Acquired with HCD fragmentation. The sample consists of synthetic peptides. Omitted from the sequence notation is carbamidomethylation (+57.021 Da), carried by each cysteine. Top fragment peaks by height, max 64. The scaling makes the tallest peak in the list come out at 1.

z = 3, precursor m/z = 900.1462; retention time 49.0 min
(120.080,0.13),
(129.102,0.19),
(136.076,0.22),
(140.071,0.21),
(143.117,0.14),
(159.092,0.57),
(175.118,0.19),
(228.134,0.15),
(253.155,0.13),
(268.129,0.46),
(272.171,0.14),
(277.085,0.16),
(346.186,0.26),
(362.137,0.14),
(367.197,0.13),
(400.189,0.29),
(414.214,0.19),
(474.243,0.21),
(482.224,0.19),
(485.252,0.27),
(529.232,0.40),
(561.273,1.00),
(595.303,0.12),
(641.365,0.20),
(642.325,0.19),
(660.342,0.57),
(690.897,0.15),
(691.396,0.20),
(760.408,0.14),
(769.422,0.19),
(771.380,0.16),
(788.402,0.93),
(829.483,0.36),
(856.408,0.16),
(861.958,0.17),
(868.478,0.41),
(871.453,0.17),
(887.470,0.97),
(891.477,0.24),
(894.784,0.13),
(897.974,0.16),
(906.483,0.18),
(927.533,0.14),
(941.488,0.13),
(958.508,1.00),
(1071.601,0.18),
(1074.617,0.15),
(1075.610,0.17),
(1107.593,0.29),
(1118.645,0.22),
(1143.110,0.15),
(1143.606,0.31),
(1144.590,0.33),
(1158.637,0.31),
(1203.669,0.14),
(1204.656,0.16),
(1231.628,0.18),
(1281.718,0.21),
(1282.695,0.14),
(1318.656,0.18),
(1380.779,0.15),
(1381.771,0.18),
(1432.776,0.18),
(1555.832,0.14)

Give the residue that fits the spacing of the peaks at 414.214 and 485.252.
Between the peaks lies a gap of 71.038, matching alanine (A), for which the residue mass is 71.037.

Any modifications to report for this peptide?
None.

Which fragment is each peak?
136.076 is immonium Y, 143.117 is a2, 159.092 is immonium W, 175.118 is y1, 228.134 is b3, 346.186 is y3, 414.214 is b4, 474.243 is y4, 485.252 is b5, 561.273 is y5, 641.365 is b12++, 642.325 is y6-H2O, 660.342 is y6, 690.897 is b13++, 691.396 is b13++ iso1, 769.422 is b15-NH3++, 771.380 is y7-NH3, 788.402 is y7, 861.958 is b16-H2O++, 887.470 is y8, 891.477 is b9-NH3, 897.974 is b17-NH3++, 906.483 is b17++, 941.488 is y9-NH3, 958.508 is y9, 1107.593 is y20++, 1118.645 is b11, 1143.110 is y21++, 1143.606 is y21++ iso1, 1144.590 is y10, 1231.628 is y11, 1281.718 is b12, 1318.656 is y12, 1380.779 is b13, 1381.771 is b13 iso1

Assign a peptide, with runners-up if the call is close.
1. AVGWAPVRAPIYVSSWAVQVSQGNR, very high, 99%

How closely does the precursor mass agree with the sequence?
The calculated m/z comes out at 900.1453, for an error of +1.0 ppm.

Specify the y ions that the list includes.
y1, y3, y4, y5, y6, y7, y8, y9, y10, y11, y12, y20 and y21.